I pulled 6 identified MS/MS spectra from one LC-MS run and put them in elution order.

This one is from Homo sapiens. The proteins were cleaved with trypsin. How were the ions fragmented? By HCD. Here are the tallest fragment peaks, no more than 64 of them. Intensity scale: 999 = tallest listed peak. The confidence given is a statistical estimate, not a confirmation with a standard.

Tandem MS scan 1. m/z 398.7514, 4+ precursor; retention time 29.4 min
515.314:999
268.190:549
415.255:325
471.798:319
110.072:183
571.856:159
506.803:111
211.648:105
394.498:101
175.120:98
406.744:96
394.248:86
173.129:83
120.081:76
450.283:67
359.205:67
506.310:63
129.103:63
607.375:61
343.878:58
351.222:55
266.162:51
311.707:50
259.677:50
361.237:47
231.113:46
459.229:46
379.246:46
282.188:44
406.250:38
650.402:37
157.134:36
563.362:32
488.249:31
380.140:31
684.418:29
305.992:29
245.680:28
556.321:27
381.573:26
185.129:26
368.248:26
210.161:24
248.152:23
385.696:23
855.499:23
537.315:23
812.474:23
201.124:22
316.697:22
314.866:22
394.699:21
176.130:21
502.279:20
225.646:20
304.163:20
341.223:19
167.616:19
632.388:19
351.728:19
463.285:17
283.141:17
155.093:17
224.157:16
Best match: HKIALSIQKLRER
Match probability: 99%
Mods: none
Monoisotopic mass: 1590.9682 Da
Error: +5.2 ppm
Matched intensity: 70%
Order not fixed by the main ion series: H1-K2, K9-R11
Fragment annotation:
515.314:999 <y8++>
268.190:549 <unassigned>
415.255:325 <y6++>
471.798:319 <y7++>
110.072:183 <imm(H)>
571.856:159 <y9++>
506.803:111 <y8-NH3++>
211.648:105 <unassigned>
394.498:101 <precursor-NH3++++>
175.120:98 <y1+>
406.744:96 <y6-NH3++>
394.248:86 <precursor-H2O++++>
173.129:83 <LS-CO internal>
120.081:76 <unassigned>
450.283:67 <b4+>
359.205:67 <unassigned>
506.310:63 <y8-H2O++>
129.103:63 <unassigned>
607.375:61 <y10++>
343.878:58 <y8+++>
351.222:55 <y5++>
266.162:51 <b2+>
311.707:50 <unassigned>
259.677:50 <unassigned>
361.237:47 <b3-H2O+>
231.113:46 <unassigned>
459.229:46 <unassigned>
379.246:46 <b3+>
282.188:44 <b5++>
406.250:38 <y6-H2O++>
650.402:37 <b6+>
157.134:36 <IA-CO internal>
563.362:32 <unassigned>
488.249:31 <unassigned>
380.140:31 <unassigned>
684.418:29 <y5-NH3+>
305.992:29 <unassigned>
245.680:28 <unassigned>
556.321:27 <y4-NH3+>
381.573:26 <y9+++>
185.129:26 <IA internal>
368.248:26 <unassigned>
210.161:24 <unassigned>
248.152:23 <b2-H2O+>
385.696:23 <unassigned>
855.499:23 <unassigned>
537.315:23 <unassigned>
812.474:23 <y6-NH3+>
201.124:22 <LS internal>
316.697:22 <b6-H2O++>
314.866:22 <y7+++>
394.699:21 <unassigned>
176.130:21 <unassigned>
502.279:20 <unassigned>
225.646:20 <b4++>
304.163:20 <y2+>
341.223:19 <unassigned>
167.616:19 <unassigned>
632.388:19 <b6-H2O+>
351.728:19 <unassigned>
463.285:17 <y7-NH3++>
283.141:17 <unassigned>
155.093:17 <unassigned>
224.157:16 <unassigned>

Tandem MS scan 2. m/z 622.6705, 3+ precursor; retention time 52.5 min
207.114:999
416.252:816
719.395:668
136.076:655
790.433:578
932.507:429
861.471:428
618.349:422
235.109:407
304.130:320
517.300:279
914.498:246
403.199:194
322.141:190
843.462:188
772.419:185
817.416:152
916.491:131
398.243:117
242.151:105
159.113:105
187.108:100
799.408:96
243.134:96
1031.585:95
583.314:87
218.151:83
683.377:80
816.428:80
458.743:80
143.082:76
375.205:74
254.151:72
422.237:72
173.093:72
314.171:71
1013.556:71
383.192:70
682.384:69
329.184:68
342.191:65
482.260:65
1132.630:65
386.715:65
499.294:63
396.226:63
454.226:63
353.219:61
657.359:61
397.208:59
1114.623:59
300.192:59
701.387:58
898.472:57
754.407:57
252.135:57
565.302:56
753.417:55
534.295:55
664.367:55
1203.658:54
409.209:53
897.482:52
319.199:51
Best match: AYSVLQ[Deamidated]ATVAAATTTPTAK
Match probability: 95%
Mods: deamidation on Q6
Monoisotopic mass: 1864.9782 Da
Error: +6.1 ppm
Matched intensity: 82%
Order not fixed by the main ion series: A1-Y2, V4-L5, A18-K19
Fragment annotation:
207.114:999 <a2+>
416.252:816 <y4+>
719.395:668 <y7+>
136.076:655 <imm(Y)>
790.433:578 <y8+>
932.507:429 <y10+>
861.471:428 <y9+>
618.349:422 <y6+>
235.109:407 <b2+>
304.130:320 <b3-H2O+>
517.300:279 <y5+>
914.498:246 <y10-H2O+>
403.199:194 <b4-H2O+>
322.141:190 <b3+>
843.462:188 <y9-H2O+>
772.419:185 <y8-H2O+>
817.416:152 <b8-H2O+>
916.491:131 <unassigned>
398.243:117 <y4-H2O+>
242.151:105 <VAA internal>
159.113:105 <SV-CO internal>
187.108:100 <SV internal>
799.408:96 <unassigned>
243.134:96 <LQ[Deamidated] internal>
1031.585:95 <y11+>
583.314:87 <unassigned>
218.151:83 <y2+>
683.377:80 <unassigned>
816.428:80 <unassigned>
458.743:80 <unassigned>
143.082:76 <AA internal>
375.205:74 <unassigned>
254.151:72 <unassigned>
422.237:72 <y9-H2O++>
173.093:72 <AT internal>
314.171:71 <LQ[Deamidated]A internal>
1013.556:71 <unassigned>
383.192:70 <unassigned>
682.384:69 <unassigned>
329.184:68 <unassigned>
342.191:65 <unassigned>
482.260:65 <unassigned>
1132.630:65 <y12+>
386.715:65 <y8-H2O++>
499.294:63 <y5-H2O+>
396.226:63 <unassigned>
454.226:63 <unassigned>
353.219:61 <unassigned>
657.359:61 <unassigned>
397.208:59 <unassigned>
1114.623:59 <y12-H2O+>
300.192:59 <SVL internal>
701.387:58 <y7-H2O+>
898.472:57 <unassigned>
754.407:57 <unassigned>
252.135:57 <unassigned>
565.302:56 <unassigned>
753.417:55 <unassigned>
534.295:55 <b5+>
664.367:55 <unassigned>
1203.658:54 <y13+>
409.209:53 <unassigned>
897.482:52 <unassigned>
319.199:51 <y3+>

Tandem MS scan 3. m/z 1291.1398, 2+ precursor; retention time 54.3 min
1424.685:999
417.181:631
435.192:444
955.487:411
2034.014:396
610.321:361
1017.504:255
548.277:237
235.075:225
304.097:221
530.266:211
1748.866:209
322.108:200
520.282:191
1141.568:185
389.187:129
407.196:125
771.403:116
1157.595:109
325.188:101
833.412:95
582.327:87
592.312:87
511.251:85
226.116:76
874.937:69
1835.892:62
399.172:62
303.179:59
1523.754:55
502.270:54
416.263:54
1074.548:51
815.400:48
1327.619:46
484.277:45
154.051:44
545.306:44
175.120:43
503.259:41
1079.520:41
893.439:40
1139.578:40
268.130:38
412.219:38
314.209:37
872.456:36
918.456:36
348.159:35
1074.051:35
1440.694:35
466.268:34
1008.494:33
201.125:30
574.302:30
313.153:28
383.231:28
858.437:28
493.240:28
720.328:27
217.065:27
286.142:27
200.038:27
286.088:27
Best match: SM[Oxidation]SLIPTSPQVPGEWPSPEELGAR
Match probability: 99%
Mods: oxidation on M2
Monoisotopic mass: 2580.2530 Da
Error: +4.7 ppm
Matched intensity: 87%
Order not fixed by the main ion series: S1-M2, P6-T7, P9-Q10, P12-E14, P18-E19, G22-A23
Fragment annotation:
1424.685:999 <y13+>
417.181:631 <b4-H2O+>
435.192:444 <b4+>
955.487:411 <y9+>
2034.014:396 <y19+>
610.321:361 <PTSPQV internal>
1017.504:255 <y19++>
548.277:237 <b5+>
235.075:225 <b2+>
304.097:221 <b3-H2O+>
530.266:211 <b5-H2O+>
1748.866:209 <y16+>
322.108:200 <b3+>
520.282:191 <a5+>
1141.568:185 <y10+>
389.187:129 <unassigned>
407.196:125 <a4+>
771.403:116 <y7+>
1157.595:109 <b11+>
325.188:101 <PQV internal>
833.412:95 <b8+>
582.327:87 <unassigned>
592.312:87 <unassigned>
511.251:85 <PTSPQ internal>
226.116:76 <unassigned>
874.937:69 <y16++>
1835.892:62 <y17+>
399.172:62 <unassigned>
303.179:59 <y3+>
1523.754:55 <y14+>
502.270:54 <unassigned>
416.263:54 <y4+>
1074.548:51 <y20++ isotope>
815.400:48 <b8-H2O+>
1327.619:46 <unassigned>
484.277:45 <b5-CH4SO+>
154.051:44 <unassigned>
545.306:44 <y5+>
175.120:43 <y1+>
503.259:41 <unassigned>
1079.520:41 <unassigned>
893.439:40 <unassigned>
1139.578:40 <b11-H2O+>
268.130:38 <PTS-H2O internal>
412.219:38 <SPQV internal>
314.209:37 <SLI internal>
872.456:36 <unassigned>
918.456:36 <y17++>
348.159:35 <M[Oxidation]SL internal>
1074.051:35 <y20++>
1440.694:35 <unassigned>
466.268:34 <unassigned>
1008.494:33 <y19-H2O++>
201.125:30 <SL internal>
574.302:30 <unassigned>
313.153:28 <SPQ internal>
383.231:28 <unassigned>
858.437:28 <y8+>
493.240:28 <unassigned>
720.328:27 <unassigned>
217.065:27 <b2-H2O+>
286.142:27 <PTS internal>
200.038:27 <unassigned>
286.088:27 <unassigned>

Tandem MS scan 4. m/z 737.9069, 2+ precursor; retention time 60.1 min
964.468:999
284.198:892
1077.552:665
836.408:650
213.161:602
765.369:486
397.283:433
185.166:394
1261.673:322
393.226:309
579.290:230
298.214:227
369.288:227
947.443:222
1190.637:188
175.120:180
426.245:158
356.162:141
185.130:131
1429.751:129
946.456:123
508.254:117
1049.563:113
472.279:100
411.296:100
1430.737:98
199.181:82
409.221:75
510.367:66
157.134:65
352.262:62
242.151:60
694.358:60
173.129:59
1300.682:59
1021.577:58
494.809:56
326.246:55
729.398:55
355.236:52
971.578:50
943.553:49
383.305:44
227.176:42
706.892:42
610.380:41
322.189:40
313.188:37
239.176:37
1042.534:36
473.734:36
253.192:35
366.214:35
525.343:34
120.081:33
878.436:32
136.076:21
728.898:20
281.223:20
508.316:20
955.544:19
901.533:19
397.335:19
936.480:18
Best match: VLALIQAWADAFR selected as M+1
Match probability: 90%
Mods: none
Monoisotopic mass: 1472.8140 Da
Matched intensity: 82%
Order not fixed by the main ion series: V1-L2
Fragment annotation:
964.468:999 <y8+>
284.198:892 <b3+>
1077.552:665 <y9+>
836.408:650 <y7+>
213.161:602 <b2+>
765.369:486 <y6+>
397.283:433 <b4+>
185.166:394 <a2+>
1261.673:322 <y11+>
393.226:309 <y3+>
579.290:230 <y5+>
298.214:227 <LAL internal>
369.288:227 <a4+>
947.443:222 <y8-NH3+>
1190.637:188 <y10+>
175.120:180 <y1+>
426.245:158 <unassigned>
356.162:141 <unassigned>
185.130:131 <LA internal>
1429.751:129 <unassigned>
946.456:123 <y8-H2O+>
508.254:117 <y4+>
1049.563:113 <unassigned>
472.279:100 <unassigned>
411.296:100 <LALI internal>
1430.737:98 <unassigned>
199.181:82 <LI-CO internal>
409.221:75 <unassigned>
510.367:66 <b5+>
157.134:65 <LA-CO internal>
352.262:62 <unassigned>
242.151:60 <IQ internal>
694.358:60 <unassigned>
173.129:59 <unassigned>
1300.682:59 <unassigned>
1021.577:58 <unassigned>
494.809:56 <unassigned>
326.246:55 <unassigned>
729.398:55 <precursor-NH3++ isotope>
355.236:52 <LIQ internal>
971.578:50 <unassigned>
943.553:49 <unassigned>
383.305:44 <unassigned>
227.176:42 <LI internal>
706.892:42 <unassigned>
610.380:41 <unassigned>
322.189:40 <y2+>
313.188:37 <IQA internal>
239.176:37 <unassigned>
1042.534:36 <unassigned>
473.734:36 <y8-H2O++>
253.192:35 <unassigned>
366.214:35 <unassigned>
525.343:34 <unassigned>
120.081:33 <imm(F)>
878.436:32 <unassigned>
136.076:21 <unassigned>
728.898:20 <precursor-NH3++>
281.223:20 <unassigned>
508.316:20 <unassigned>
955.544:19 <unassigned>
901.533:19 <unassigned>
397.335:19 <unassigned>
936.480:18 <unassigned>

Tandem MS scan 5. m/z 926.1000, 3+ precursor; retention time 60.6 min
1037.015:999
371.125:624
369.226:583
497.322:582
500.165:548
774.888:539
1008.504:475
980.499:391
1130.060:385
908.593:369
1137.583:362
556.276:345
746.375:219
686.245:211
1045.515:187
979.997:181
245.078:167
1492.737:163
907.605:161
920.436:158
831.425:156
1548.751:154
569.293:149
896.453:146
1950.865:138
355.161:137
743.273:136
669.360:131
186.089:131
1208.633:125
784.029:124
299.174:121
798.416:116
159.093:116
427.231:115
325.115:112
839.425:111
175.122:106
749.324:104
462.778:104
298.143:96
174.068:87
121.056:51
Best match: QGSDEWGGPAELGPGEAGPGWQDKPPR selected as M+1
Match probability: 85%
Mods: none
Monoisotopic mass: 2774.2685 Da
Matched intensity: 73%
Order not fixed by the main ion series: Q1-G2, S3-E5, P9-E11, P14-E16, G18-D23
Fragment annotation:
1037.015:999 <y21++>
371.125:624 <b4-NH3+>
369.226:583 <y3+>
497.322:582 <y4+>
500.165:548 <b5-NH3+>
774.888:539 <y15++>
1008.504:475 <y20++>
980.499:391 <y19++ isotope>
1130.060:385 <y22++>
908.593:369 <unassigned>
1137.583:362 <y10+>
556.276:345 <unassigned>
746.375:219 <y14++>
686.245:211 <b6-NH3+>
1045.515:187 <unassigned>
979.997:181 <y19++>
245.078:167 <DE internal>
1492.737:163 <unassigned>
907.605:161 <unassigned>
920.436:158 <unassigned>
831.425:156 <y16++>
1548.751:154 <y15+>
569.293:149 <y10++>
896.453:146 <unassigned>
1950.865:138 <unassigned>
355.161:137 <GPAE internal>
743.273:136 <b7-NH3+>
669.360:131 <unassigned>
186.089:131 <b2+>
1208.633:125 <y11+>
784.029:124 <unassigned>
299.174:121 <unassigned>
798.416:116 <unassigned>
159.093:116 <imm(W)>
427.231:115 <unassigned>
325.115:112 <unassigned>
839.425:111 <unassigned>
175.122:106 <y1+>
749.324:104 <unassigned>
462.778:104 <unassigned>
298.143:96 <PAE internal>
174.068:87 <unassigned>
121.056:51 <unassigned>

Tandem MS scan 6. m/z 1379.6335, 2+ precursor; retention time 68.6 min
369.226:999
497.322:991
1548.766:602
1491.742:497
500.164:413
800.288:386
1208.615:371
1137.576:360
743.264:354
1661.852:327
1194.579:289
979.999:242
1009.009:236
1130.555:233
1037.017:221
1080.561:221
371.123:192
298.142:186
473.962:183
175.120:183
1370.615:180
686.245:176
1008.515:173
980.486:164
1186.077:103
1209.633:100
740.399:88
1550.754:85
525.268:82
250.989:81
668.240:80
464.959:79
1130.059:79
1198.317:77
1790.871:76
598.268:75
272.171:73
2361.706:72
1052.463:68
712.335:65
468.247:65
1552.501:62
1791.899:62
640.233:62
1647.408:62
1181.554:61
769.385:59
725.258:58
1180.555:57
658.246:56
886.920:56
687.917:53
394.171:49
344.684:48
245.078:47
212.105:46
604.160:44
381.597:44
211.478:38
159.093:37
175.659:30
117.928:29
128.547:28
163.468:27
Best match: [Gln->pyro-Glu]-QGSDEWGGPAELGPGEAGPGWQDKPPR
Match probability: 99%
Mods: cyclisation to pyroglutamate on the N-terminus
Monoisotopic mass: 2757.2419 Da
Error: +3.8 ppm
Matched intensity: 79%
Order not fixed by the main ion series: Q1-D4, P9-A10, P14-E16, P19-W21, Q22-D23
Fragment annotation:
369.226:999 <y3+>
497.322:991 <y4+>
1548.766:602 <y15+>
1491.742:497 <y14+>
500.164:413 <b5+>
800.288:386 <b8+>
1208.615:371 <y11+>
1137.576:360 <y10+>
743.264:354 <b7+>
1661.852:327 <y16+>
1194.579:289 <y23++>
979.999:242 <y19++>
1009.009:236 <y20++ isotope>
1130.555:233 <unassigned>
1037.017:221 <y21++>
1080.561:221 <y9+>
371.123:192 <b4+>
298.142:186 <PAE internal>
473.962:183 <unassigned>
175.120:183 <y1+>
1370.615:180 <precursor-H2O++>
686.245:176 <b6+>
1008.515:173 <y20++>
980.486:164 <unassigned>
1186.077:103 <y23-NH3++>
1209.633:100 <unassigned>
740.399:88 <y6+>
1550.754:85 <unassigned>
525.268:82 <unassigned>
250.989:81 <unassigned>
668.240:80 <b6-H2O+>
464.959:79 <unassigned>
1130.059:79 <y22++>
1198.317:77 <unassigned>
1790.871:76 <y17+>
598.268:75 <unassigned>
272.171:73 <y2+>
2361.706:72 <unassigned>
1052.463:68 <unassigned>
712.335:65 <unassigned>
468.247:65 <PAELG internal>
1552.501:62 <unassigned>
1791.899:62 <unassigned>
640.233:62 <unassigned>
1647.408:62 <unassigned>
1181.554:61 <unassigned>
769.385:59 <unassigned>
725.258:58 <b7-H2O+>
1180.555:57 <unassigned>
658.246:56 <a6+>
886.920:56 <unassigned>
687.917:53 <unassigned>
394.171:49 <unassigned>
344.684:48 <unassigned>
245.078:47 <DE internal>
212.105:46 <GGP internal>
604.160:44 <unassigned>
381.597:44 <unassigned>
211.478:38 <unassigned>
159.093:37 <imm(W)>
175.659:30 <unassigned>
117.928:29 <unassigned>
128.547:28 <unassigned>
163.468:27 <unassigned>